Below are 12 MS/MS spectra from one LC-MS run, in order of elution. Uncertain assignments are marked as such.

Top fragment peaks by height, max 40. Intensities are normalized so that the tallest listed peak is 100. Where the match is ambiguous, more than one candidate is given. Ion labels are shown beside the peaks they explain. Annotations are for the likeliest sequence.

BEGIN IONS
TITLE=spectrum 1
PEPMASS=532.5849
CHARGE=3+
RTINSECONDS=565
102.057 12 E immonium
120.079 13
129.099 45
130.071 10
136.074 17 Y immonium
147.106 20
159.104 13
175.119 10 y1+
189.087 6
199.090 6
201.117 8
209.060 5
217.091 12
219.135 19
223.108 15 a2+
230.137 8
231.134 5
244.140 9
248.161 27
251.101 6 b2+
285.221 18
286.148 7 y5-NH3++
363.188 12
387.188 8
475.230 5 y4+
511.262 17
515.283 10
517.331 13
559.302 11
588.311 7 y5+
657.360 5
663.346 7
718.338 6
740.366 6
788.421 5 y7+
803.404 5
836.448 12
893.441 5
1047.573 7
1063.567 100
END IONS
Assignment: SYEYHQTVLDNAR
Certainty: moderate
Alternative assignments: nothing close

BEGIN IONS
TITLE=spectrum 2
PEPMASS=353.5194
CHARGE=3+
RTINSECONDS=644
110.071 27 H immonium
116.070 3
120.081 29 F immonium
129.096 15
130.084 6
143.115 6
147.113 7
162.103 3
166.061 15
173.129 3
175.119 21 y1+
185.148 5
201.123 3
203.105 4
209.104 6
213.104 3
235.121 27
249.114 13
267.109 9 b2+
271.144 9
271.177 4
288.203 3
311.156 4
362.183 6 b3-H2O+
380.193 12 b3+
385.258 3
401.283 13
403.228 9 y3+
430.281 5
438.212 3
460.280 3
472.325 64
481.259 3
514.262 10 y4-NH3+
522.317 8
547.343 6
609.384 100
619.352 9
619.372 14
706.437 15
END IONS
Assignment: EHLFQVER selected as M+1
Certainty: strong
Alternative assignments: nothing close
Elemental formula: C47H72N14O14
Calculated mass: 1056.5352 Da
Residues whose order the peaks leave open: E1-H2, F4-Q5, V6-E7

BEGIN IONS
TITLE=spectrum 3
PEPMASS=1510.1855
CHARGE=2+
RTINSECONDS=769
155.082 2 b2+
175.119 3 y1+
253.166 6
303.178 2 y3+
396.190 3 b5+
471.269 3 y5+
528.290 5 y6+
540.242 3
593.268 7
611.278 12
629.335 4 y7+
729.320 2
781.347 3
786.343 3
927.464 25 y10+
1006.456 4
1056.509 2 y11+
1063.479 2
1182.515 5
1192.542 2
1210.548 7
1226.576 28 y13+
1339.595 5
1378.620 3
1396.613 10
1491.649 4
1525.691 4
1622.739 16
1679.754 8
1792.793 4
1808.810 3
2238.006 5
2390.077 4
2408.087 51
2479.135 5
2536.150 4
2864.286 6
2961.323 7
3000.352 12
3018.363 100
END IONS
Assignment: GPP(ox)GAVGAP(ox)GP(ox)QGFQGP(ox)AGEP(ox)GEP(ox)GQTGPAGAR
Certainty: very weak
Alternative assignments: nothing close

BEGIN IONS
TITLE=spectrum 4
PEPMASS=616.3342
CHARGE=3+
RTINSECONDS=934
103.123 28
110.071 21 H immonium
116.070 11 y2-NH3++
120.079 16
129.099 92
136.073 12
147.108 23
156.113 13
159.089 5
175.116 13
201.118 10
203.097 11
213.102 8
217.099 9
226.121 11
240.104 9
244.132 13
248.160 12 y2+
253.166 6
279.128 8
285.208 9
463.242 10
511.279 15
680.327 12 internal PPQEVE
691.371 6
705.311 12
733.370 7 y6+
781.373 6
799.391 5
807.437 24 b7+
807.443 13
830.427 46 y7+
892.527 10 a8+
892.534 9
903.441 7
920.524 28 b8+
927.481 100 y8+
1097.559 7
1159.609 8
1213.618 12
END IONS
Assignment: KLEHELGIPPQEVETK
Certainty: strong
Alternative assignments: nothing close
Elemental formula: C82H135N21O27
Calculated mass: 1845.9836 Da
Error: -1.5 ppm
Residues whose order the peaks leave open: K1-G7, Q11-E14, T15-K16

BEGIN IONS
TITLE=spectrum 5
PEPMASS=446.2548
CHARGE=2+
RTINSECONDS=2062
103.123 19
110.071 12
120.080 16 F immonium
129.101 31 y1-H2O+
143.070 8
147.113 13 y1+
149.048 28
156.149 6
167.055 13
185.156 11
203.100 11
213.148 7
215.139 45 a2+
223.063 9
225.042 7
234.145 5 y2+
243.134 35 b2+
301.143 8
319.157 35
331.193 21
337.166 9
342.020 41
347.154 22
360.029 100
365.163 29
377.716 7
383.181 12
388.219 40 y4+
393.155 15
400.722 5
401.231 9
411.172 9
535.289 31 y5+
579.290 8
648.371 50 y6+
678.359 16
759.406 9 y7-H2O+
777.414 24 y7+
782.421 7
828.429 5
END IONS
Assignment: LELFGPSK selected as M+1
Certainty: very strong
Alternative assignments: nothing close
Elemental formula: C42H67N9O12
Calculated mass: 889.4909 Da
Residues whose order the peaks leave open: G5-P6

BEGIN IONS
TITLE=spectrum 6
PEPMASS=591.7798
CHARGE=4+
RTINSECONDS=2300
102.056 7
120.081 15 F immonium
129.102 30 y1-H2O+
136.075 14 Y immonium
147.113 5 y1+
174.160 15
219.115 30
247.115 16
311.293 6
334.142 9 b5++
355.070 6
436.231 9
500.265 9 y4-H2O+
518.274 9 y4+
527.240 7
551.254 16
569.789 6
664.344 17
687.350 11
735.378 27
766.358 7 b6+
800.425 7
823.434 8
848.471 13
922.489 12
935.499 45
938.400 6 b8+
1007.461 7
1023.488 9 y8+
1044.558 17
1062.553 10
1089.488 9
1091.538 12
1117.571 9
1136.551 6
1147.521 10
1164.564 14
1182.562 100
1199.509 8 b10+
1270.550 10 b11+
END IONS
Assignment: HHQTYVN(deam)GFNAATEQFEELK
Certainty: strong
Alternative assignments: nothing close
Elemental formula: C105H150N28O35
Calculated mass: 2363.0818 Da
Error: +3.5 ppm
Residues whose order the peaks leave open: H1-Y5, N7-G8, F9-N10, T13-F16, E17-L19

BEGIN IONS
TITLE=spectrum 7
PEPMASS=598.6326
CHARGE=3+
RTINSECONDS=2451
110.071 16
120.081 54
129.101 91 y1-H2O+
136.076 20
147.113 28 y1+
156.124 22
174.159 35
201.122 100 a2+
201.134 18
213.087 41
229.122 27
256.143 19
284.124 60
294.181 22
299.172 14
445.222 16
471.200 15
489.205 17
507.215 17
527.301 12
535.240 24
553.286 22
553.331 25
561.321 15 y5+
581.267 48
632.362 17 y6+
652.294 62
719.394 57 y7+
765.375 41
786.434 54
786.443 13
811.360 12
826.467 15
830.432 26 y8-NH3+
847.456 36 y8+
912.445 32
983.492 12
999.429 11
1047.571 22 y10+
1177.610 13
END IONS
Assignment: DLTDDSVTVQSAEATLK selected as M+1
Certainty: strong
Alternative assignments: nothing close
Elemental formula: C74H125N19O32
Calculated mass: 1791.8738 Da
Residues whose order the peaks leave open: D1-V7, T8-V9, E13-L16

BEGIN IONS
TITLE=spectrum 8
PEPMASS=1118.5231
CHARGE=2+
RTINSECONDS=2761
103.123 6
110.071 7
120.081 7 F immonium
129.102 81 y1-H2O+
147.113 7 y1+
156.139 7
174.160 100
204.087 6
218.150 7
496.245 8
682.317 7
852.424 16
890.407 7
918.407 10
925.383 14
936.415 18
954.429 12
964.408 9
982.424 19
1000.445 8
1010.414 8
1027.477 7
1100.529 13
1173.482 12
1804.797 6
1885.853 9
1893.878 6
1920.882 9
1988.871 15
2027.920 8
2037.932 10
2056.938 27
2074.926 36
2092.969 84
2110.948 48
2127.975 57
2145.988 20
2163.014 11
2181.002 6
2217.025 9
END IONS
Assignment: GYGFVSFGQQEQAQLAM(ox)ETK selected as M+1
Certainty: very weak
Alternative assignments: nothing close

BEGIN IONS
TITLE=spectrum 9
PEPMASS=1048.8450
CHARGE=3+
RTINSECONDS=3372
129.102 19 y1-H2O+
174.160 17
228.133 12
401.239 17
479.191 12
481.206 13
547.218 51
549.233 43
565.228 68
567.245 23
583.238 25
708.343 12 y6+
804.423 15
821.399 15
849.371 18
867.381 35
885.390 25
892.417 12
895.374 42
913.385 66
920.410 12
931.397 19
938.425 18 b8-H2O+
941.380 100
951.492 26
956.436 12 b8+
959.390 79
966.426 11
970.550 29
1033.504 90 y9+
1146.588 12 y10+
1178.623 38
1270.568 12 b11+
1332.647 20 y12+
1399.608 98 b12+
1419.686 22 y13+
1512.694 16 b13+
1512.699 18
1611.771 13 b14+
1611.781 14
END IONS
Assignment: DIGLEYHQEANEIVISGEIPDITTEETK selected as M+1
Certainty: strong
Alternative assignments: nothing close
Elemental formula: C136H215N33O52
Calculated mass: 3142.5194 Da
Residues whose order the peaks leave open: D1-Q8, E9-N11, G17-E18, P20-I22, T23-K28

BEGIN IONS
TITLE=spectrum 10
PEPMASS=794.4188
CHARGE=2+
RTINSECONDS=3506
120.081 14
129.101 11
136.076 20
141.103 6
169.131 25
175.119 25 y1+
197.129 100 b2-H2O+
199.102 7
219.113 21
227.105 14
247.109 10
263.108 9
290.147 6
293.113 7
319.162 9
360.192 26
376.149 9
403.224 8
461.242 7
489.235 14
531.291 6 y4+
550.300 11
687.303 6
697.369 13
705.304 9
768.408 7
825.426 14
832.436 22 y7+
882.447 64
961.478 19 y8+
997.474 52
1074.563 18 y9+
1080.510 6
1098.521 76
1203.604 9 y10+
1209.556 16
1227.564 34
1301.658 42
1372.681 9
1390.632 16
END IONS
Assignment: ITAPELEGMLNLER selected as M+2
Certainty: strong
Alternative assignments: nothing close
Elemental formula: C68H116N18O23S
Calculated mass: 1584.8181 Da
Residues whose order the peaks leave open: I1-P4, G8-L10, N11-E13

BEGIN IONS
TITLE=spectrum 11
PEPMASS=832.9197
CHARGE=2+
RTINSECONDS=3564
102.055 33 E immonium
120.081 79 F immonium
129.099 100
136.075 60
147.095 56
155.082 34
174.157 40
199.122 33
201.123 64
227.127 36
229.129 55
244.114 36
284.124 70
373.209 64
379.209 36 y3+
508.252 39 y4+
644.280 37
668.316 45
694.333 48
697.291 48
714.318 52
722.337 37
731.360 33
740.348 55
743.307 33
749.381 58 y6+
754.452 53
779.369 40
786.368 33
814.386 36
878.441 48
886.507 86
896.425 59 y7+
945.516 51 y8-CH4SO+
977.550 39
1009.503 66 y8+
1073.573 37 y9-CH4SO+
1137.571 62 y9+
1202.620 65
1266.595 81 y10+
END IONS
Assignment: VAN(deam)LEQLM(ox)QLEFGR
Certainty: strong
Alternative assignments: nothing close
Elemental formula: C72H117N19O24S
Calculated mass: 1663.8240 Da
Error: +0.5 ppm
Residues whose order the peaks leave open: V1-L4, Q9-L10, F12-R14

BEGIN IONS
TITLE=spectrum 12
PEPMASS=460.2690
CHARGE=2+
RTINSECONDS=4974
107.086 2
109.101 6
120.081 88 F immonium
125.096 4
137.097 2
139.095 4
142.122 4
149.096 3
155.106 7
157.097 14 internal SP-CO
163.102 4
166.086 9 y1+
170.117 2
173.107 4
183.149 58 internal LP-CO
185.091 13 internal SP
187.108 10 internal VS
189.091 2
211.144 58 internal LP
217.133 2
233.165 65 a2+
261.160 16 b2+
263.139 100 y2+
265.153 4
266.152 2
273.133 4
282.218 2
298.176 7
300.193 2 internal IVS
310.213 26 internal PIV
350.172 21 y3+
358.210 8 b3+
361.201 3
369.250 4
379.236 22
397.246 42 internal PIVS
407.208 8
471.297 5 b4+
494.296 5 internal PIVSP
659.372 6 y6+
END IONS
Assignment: FLPIVSPF
Certainty: very strong
Alternative assignments: nothing close
Elemental formula: C48H70N8O10
Calculated mass: 918.5215 Da
Error: +2.1 ppm
Specificity: one end was not made by the enzyme
Residues whose order the peaks leave open: F1-L2

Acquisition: Enzyme: trypsin.